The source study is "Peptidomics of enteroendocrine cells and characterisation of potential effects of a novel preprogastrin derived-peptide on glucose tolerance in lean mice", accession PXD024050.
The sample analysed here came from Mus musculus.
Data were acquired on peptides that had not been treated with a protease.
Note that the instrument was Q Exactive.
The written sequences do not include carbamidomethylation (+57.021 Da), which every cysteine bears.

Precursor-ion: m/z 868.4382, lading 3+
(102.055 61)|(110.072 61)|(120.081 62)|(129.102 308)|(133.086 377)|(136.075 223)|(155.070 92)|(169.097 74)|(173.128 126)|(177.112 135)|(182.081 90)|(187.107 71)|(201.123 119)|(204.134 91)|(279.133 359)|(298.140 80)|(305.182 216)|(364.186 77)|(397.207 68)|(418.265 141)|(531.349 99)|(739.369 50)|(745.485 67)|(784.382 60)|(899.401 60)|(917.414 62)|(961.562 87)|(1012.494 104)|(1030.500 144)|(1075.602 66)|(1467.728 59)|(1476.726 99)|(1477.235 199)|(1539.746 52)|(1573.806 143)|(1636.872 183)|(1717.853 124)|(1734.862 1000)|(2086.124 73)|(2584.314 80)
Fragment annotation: 204.134 is y2, 305.182 is y3, 418.265 is y4, 531.349 is y5, 745.485 is y7, 961.562 is y9, 1075.602 is y10, 1476.726 is y14, 1573.806 is y15, 917.414 is b8, 1030.500 is b9, 129.102 is y1-H2O, 187.107 is y2-NH3, 201.123 is y4-NH3²⁺, 784.382 is b7-H2O, 899.401 is b8-H2O, 1012.494 is b9-H2O, 102.055 is a1, 298.140 is internal PAE, 397.207 is internal DLPA
Call: EESNTKIDLPAENSNSETIIITGK [highly likely, 90%]
Modifications: none
Elemental formula: C109H183N29O44
Matched intensity: 38%
Bond coverage: 10 of 23
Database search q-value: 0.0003
Neutral mass: 2602.293 Da
Residues the ladder does not order: E1-D8, A11-S14, S16-E17, T18-I19, G23-K24